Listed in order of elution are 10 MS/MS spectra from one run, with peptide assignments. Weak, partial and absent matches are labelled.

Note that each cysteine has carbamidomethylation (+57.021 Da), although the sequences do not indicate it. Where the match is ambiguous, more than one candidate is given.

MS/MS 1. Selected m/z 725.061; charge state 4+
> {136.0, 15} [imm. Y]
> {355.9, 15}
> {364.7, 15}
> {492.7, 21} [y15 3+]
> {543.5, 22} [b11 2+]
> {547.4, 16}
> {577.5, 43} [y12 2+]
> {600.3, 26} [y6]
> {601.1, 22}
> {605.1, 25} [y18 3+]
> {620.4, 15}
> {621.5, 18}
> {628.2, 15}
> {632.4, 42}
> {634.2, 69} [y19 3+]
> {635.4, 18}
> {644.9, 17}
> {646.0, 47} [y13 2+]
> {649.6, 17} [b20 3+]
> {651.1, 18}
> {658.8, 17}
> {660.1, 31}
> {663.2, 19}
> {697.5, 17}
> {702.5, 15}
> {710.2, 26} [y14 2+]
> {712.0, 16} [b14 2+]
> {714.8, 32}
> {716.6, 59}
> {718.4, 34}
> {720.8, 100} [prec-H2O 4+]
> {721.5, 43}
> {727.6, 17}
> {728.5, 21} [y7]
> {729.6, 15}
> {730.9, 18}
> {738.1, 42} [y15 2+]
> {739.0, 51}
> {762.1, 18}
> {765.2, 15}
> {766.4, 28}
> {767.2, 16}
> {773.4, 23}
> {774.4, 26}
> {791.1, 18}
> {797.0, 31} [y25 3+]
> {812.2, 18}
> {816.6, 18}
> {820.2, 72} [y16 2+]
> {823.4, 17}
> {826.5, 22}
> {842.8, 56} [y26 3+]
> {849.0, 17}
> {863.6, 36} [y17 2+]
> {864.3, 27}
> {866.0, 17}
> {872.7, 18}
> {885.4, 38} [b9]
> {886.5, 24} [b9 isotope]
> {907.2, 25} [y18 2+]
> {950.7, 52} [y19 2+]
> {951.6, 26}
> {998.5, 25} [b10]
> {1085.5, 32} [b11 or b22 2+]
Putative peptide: S[+27.9949]EQHGSSSGLSSSYGQHGSGSHQSSGHGR
How sure: very low, 20%
Lower-ranked matches: SEQHGSS[+27.9949]SGLSSSYGQHGSGSHQSSGHGR, very low, 15%; SEQHGSSS[+27.9949]GLSSSYGQHGSGSHQSSGHGR, very low, 15%; SEQHGS[+27.9949]SSGLSSSYGQHGSGSHQSSGHGR, very low, 15%; none of these, very low, 35%
The doubt is over which residue is modified.

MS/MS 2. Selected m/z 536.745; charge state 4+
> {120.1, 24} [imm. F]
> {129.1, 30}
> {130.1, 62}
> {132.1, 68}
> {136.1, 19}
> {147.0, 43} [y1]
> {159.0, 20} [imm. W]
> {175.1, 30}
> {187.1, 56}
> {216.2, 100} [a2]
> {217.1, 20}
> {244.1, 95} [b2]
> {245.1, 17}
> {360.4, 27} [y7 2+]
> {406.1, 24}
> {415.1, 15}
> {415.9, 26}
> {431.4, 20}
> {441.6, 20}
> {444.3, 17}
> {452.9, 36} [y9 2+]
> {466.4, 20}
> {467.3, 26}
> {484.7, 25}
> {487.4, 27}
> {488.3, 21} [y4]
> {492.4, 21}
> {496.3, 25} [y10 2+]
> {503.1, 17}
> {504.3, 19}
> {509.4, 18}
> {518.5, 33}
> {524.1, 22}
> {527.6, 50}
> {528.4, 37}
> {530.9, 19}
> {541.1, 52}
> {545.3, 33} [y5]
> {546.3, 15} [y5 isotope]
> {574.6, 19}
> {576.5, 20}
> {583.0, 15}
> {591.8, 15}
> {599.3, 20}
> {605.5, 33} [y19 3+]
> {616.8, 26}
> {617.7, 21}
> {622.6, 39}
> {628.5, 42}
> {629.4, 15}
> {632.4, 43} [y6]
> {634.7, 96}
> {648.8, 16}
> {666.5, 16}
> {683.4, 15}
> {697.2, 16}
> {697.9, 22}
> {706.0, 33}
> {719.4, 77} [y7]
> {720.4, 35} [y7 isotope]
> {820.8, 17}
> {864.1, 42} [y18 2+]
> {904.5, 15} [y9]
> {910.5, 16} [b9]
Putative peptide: GWSSSNGPHGSVSGQSSGFGHK
How sure: high, 99%
Lower-ranked matches: none close
Modified residues: none; Molecular formula: C90H130N30O32; Theoretical neutral mass: 2142.9467 Da; Intensity explained: 35%; Cleavages seen: 11 of 21; From protein: Hornerin (HRNR, Q86YZ3); Position in protein: 683-704; Taxon: Homo sapiens; Specificity: one end was not made by the enzyme

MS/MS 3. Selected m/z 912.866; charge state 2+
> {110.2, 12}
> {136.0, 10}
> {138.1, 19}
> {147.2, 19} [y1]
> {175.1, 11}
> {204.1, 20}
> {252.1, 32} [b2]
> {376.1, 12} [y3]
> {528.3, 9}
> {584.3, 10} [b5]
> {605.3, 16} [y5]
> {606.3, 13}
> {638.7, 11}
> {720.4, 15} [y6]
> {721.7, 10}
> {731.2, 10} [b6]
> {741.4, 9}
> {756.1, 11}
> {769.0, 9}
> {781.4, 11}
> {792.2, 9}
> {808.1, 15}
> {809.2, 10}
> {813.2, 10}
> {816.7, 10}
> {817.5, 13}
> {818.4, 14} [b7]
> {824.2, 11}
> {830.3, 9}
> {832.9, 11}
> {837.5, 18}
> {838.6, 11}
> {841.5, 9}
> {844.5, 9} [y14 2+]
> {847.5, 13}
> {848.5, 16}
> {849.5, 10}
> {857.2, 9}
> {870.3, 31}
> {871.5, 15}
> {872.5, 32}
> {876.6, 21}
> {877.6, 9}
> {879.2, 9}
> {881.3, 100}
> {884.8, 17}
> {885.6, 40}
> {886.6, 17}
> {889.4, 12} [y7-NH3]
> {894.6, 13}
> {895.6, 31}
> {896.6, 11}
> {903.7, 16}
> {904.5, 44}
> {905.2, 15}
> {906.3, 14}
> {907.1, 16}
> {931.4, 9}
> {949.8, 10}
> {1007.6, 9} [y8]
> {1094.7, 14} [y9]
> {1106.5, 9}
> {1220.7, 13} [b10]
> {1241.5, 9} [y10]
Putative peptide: HNGM[+15.9949]QFSTWDNDNDK
How sure: high, 99%
Lower-ranked matches: none close
Modified residues: oxidation on M4; Molecular formula: C75H105N23O29S; Theoretical neutral mass: 1823.7169 Da; Intensity explained: 19%; Cleavages seen: 9 of 14; From protein: Fibrinogen gamma chain (FGG, P02679); Position in protein: 333-347; Taxon: Homo sapiens; Specificity: one end was not made by the enzyme

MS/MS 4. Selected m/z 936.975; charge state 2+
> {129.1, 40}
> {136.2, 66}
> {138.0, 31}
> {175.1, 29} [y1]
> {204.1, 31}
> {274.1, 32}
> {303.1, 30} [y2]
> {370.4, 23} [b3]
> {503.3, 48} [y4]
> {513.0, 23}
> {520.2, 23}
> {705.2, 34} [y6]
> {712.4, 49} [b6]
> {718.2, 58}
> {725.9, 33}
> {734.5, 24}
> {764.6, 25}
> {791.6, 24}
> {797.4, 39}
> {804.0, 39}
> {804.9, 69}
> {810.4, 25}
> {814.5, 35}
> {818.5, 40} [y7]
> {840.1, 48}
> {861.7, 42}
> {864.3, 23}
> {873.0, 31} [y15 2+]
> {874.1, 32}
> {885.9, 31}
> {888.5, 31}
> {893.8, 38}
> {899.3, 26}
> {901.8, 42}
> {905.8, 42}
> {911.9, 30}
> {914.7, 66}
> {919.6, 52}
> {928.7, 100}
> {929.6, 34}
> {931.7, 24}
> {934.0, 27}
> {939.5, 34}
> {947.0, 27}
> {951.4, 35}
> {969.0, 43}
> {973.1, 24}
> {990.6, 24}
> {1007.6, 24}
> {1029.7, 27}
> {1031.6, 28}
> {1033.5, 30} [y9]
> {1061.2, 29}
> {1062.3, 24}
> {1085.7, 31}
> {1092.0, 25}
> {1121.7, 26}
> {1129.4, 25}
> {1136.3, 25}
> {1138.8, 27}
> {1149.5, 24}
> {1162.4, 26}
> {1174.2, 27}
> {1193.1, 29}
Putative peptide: KQIS[+27.9949]NLQQSISDAEQR
How sure: fairly high, 85%
Lower-ranked matches: none of these, very low, 15%
Modified residues: formylation on S4; Molecular formula: C76H129N25O30; Theoretical neutral mass: 1871.9337 Da; Intensity explained: 14%; Cleavages seen: 9 of 15; From protein: Keratin, type II cytoskeletal 1 (KRT1, P04264); Position in protein: 417-432; Taxon: Homo sapiens

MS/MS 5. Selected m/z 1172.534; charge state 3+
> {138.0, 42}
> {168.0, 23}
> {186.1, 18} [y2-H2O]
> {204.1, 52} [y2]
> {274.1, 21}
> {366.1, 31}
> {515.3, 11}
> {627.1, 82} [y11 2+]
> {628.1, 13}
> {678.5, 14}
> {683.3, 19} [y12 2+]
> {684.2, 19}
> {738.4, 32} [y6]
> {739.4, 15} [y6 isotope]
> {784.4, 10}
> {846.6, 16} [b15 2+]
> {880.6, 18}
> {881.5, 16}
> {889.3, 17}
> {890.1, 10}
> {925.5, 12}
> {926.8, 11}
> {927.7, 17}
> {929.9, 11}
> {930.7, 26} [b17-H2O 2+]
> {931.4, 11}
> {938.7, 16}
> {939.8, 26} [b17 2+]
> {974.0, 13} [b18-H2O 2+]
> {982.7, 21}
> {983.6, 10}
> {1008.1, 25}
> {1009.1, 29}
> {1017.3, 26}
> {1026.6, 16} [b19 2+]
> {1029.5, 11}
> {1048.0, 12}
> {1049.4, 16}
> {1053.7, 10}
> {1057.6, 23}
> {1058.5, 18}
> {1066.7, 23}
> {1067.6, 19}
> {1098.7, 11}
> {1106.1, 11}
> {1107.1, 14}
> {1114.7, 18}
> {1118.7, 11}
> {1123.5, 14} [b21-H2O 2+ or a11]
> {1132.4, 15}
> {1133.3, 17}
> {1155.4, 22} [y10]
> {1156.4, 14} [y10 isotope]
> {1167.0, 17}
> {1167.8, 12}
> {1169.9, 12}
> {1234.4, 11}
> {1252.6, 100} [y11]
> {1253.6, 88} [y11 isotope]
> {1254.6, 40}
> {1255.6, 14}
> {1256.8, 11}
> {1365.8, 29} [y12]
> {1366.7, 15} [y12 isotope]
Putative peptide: SAVQ[+0.9840]GPPERDLCGCYSVSSVLPGCAEPWNHGK
How sure: very low, 15%
Lower-ranked matches: SAVQGPPER[+0.9840]DLCGCYSVSSVLPGCAEPWNHGK, very low, 15%; none of these, medium, 70%
The doubt is over which residue is modified.

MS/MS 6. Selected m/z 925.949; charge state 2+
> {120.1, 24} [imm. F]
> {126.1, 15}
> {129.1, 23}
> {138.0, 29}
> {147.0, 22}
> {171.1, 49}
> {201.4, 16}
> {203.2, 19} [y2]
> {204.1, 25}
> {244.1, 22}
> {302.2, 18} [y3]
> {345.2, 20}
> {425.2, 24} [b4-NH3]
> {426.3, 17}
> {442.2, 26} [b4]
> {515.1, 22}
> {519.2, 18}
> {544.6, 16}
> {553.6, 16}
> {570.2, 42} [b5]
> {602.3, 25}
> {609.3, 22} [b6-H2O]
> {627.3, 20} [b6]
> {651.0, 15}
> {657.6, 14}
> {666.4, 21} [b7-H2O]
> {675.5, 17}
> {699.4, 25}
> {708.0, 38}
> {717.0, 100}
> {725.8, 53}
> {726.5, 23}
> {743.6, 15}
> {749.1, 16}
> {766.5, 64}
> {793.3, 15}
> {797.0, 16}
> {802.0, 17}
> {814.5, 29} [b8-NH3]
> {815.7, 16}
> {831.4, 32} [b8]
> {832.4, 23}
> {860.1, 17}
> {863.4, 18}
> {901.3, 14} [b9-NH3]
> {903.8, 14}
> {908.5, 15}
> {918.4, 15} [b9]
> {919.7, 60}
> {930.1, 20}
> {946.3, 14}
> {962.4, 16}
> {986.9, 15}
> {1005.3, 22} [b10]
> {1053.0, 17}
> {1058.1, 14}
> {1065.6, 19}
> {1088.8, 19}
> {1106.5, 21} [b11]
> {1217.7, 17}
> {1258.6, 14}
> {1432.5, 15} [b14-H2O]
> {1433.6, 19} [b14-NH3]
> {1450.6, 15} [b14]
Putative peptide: QQNAQGGFSSTQDTVVAL
How sure: high, 99%
Lower-ranked matches: none close
Modified residues: none; Molecular formula: C77H123N23O30; Theoretical neutral mass: 1849.8806 Da; Intensity explained: 27%; Cleavages seen: 10 of 17; Specificity: one end was not made by the enzyme

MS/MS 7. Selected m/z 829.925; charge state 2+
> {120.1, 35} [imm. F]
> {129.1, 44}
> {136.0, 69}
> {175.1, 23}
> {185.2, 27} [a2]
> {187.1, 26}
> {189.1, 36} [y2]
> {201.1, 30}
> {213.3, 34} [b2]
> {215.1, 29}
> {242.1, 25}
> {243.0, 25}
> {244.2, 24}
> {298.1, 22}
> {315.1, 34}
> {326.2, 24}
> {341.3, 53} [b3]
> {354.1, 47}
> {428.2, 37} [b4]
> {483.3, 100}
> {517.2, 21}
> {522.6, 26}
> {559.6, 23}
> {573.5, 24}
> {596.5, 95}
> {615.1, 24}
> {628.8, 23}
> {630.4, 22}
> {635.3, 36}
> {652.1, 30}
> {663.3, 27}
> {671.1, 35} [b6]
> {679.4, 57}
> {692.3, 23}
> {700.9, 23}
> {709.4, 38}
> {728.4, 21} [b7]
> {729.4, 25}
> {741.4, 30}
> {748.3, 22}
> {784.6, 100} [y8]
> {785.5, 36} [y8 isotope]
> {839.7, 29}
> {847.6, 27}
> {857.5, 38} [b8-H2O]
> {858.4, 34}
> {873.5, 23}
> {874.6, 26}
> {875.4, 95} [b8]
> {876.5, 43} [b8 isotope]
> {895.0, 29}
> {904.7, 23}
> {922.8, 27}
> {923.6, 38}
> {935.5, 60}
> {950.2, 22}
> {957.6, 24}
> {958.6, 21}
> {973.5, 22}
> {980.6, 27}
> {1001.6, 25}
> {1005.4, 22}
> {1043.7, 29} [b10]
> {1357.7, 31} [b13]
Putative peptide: VIQSQDGFPAGQELLG
How sure: high, 99%
Lower-ranked matches: none close
Modified residues: none; Molecular formula: C73H115N19O25; Theoretical neutral mass: 1657.8312 Da; Intensity explained: 29%; Cleavages seen: 9 of 15; From protein: Desmocollin-1 (DSC1, Q08554); Position in protein: 477-492; Taxon: Homo sapiens; Specificity: one end was not made by the enzyme

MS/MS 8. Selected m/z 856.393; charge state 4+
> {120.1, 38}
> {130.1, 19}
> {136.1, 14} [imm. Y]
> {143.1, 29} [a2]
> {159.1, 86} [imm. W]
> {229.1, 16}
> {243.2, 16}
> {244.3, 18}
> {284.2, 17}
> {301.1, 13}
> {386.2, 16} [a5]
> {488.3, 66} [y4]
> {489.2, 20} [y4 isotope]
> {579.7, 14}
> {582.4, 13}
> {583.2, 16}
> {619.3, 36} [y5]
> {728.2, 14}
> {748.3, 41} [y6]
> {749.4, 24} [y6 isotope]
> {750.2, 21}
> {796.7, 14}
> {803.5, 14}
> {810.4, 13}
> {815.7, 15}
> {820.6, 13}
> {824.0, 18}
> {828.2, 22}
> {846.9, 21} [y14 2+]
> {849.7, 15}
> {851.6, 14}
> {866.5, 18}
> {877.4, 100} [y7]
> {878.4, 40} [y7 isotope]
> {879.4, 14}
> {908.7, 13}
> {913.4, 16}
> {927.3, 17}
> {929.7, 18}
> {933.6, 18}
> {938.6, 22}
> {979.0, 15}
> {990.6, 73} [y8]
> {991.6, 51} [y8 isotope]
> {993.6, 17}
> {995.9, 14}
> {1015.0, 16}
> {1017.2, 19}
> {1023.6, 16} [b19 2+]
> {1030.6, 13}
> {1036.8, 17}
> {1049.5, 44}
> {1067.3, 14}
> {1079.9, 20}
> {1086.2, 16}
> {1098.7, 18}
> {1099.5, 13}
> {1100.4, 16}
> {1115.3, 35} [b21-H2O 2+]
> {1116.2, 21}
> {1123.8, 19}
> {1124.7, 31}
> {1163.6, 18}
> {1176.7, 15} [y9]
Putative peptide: GLDGATYDLEGHPQYLLDSNSWIEEMPSER
How sure: fairly high, 90%
Lower-ranked matches: none close
Modified residues: none; Molecular formula: C149H220N38O53S; Theoretical neutral mass: 3421.5409 Da; Intensity explained: 45%; Cleavages seen: 8 of 29; Specificity: one end was not made by the enzyme

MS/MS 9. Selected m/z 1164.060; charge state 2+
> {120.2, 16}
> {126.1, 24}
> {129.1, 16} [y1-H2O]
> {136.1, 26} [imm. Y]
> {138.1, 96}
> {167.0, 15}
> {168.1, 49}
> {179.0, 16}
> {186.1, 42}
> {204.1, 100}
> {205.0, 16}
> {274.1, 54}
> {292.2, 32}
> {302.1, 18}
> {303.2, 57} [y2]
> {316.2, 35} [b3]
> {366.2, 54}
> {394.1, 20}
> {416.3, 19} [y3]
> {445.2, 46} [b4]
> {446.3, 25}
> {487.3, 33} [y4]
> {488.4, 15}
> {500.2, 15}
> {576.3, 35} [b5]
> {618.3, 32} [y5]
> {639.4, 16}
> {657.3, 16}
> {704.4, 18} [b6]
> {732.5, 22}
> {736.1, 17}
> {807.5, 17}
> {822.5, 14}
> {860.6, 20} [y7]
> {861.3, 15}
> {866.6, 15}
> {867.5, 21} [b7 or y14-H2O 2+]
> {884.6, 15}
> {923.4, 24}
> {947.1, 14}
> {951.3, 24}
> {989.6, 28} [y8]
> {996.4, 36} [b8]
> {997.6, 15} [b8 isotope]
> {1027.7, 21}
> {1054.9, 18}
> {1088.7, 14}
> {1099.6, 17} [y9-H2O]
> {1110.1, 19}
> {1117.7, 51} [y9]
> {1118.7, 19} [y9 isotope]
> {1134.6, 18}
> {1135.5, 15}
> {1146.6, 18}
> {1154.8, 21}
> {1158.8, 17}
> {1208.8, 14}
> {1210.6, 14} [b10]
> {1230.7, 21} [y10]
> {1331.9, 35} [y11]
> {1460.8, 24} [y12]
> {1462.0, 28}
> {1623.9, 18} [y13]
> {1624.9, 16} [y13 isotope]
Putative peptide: SDLEMQYETLQEELMALK[+27.9949]K
How sure: fairly high, 90%
Lower-ranked matches: none close
Modified residues: formylation on K18; Molecular formula: C100H163N23O36S2; Theoretical neutral mass: 2326.1073 Da; Intensity explained: 39%; Cleavages seen: 14 of 18; From protein: Keratin, type I cytoskeletal 9 (KRT9, P35527); Position in protein: 272-290; Taxon: Homo sapiens

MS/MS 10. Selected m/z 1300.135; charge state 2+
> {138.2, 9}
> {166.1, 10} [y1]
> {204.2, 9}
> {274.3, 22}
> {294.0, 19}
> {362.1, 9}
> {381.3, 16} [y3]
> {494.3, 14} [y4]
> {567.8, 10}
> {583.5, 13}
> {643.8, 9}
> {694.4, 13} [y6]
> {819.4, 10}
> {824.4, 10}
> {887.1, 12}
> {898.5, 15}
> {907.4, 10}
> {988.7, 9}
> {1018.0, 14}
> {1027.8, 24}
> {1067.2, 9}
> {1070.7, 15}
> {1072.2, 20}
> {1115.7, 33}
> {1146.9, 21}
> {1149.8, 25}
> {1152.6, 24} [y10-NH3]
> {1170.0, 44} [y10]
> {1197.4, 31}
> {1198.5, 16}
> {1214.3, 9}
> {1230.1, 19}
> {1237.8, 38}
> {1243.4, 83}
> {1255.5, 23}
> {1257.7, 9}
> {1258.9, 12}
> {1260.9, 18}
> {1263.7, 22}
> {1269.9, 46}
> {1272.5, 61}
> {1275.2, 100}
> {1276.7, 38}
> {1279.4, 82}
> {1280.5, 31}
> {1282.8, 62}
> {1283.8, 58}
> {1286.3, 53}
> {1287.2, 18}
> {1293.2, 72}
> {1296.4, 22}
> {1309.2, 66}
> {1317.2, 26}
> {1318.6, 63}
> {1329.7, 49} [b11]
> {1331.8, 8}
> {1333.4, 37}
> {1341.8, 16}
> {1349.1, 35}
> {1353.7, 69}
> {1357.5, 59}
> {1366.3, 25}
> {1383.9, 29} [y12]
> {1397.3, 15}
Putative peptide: LDNLQQEIDFLTALYQAELSQM[+15.9949]
How sure: low, 50%
Lower-ranked matches: none of these, low, 50%

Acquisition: The biological material was derived from Homo sapiens. Plasma was cleared by centrifugation and L1CAM/CD171 exosomes were captured on antibody-coated ELISA plates. Exosomes were lysed in SDS, reduced, alkylated and digested with Trypsin/Lys-C on S-trap micro filters. Easy-nLC 1000 with a 50 cm C18 EASY-Spray column and an Orbitrap Fusion, label-free. The sample: material: neuron-derived exosomes from blood plasma; clinical group: Parkinson disease; extract: L1CAM immunocapture, S-trap tryptic digest. Proteins were subjected to digestion with trypsin. MS2 spectra: HCD, acquired on Orbitrap Fusion. The fragment scans are low resolution (about ±0.5 m/z).